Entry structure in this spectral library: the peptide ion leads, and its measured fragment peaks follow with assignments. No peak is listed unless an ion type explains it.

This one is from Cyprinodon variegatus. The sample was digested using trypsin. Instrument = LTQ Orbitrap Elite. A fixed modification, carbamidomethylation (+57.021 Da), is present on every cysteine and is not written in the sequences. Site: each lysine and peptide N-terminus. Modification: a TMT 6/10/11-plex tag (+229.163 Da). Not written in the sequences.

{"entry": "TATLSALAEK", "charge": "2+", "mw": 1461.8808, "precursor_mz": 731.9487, "mz": [230.1700, 303.2229, 331.2179, 374.2593, 376.2758, 402.2550, 475.3082, 503.3028, 505.3186, 576.3553, 588.3875, 616.3855, 689.4393, 703.4182, 756.4437, 760.4758, 774.4545, 847.5090, 887.5413, 958.5759, 960.5897, 1462.8903], "height": [100, 14, 20, 6, 20, 14, 6, 27, 12, 16, 9, 17, 14, 24, 8, 9, 20, 14, 14, 9, 10, 25], "label": ["intact tag", "a1", "b1", "a2", "y1", "b2", "a3", "b3", "y2", "y3", "a4", "b4", "y4", "b5", "b6-H2O", "y5", "b6", "y6", "b7", "b8", "y7", "prec"]}
Match confidence: confident

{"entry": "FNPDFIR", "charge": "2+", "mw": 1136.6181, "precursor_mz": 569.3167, "mz": [120.0807, 175.1189, 230.1703, 271.1769, 315.1768, 349.2441, 360.1559, 377.2387, 435.2711, 463.2874, 491.2820, 630.3239, 647.3513, 703.3613], "height": [37, 54, 100, 8, 14, 13, 17, 18, 46, 9, 51, 12, 20, 73], "label": ["F immonium", "y1", "intact tag", "y2-NH3", "y5-H2O 2+", "a1", "int PDF", "b1", "y3", "a2", "b2", "y5-NH3", "y5", "b4"]}
Match confidence: fairly confident

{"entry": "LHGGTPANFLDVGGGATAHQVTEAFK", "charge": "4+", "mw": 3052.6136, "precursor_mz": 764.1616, "mz": [110.0713, 120.0807, 230.1701, 283.1398, 343.2543, 376.2753, 480.3127, 523.3428, 594.3527, 667.4097, 677.3951, 695.4033, 723.4227, 774.4443, 792.4561, 824.4709, 835.4937, 863.4925, 923.5385, 949.5386, 959.5210, 977.5359, 1051.5966, 1096.6014, 1124.5958, 1188.6501, 1335.6887, 1602.8395, 1816.9307], "height": [22, 29, 41, 24, 17, 26, 14, 16, 26, 23, 41, 100, 13, 12, 14, 35, 18, 57, 36, 9, 9, 65, 24, 14, 21, 11, 10, 14, 10], "label": ["H immonium", "F immonium", "intact tag", "int PAN", "b1", "y1", "b2", "y2", "b4", "a5", "b5-H2O", "b5", "y4", "b6-H2O", "b6", "y5", "a7", "b7", "y6", "a8", "b8-H2O", "b8", "y7", "a9", "b9", "y8", "b11-NH3", "y14", "y16"]}
Match confidence: confident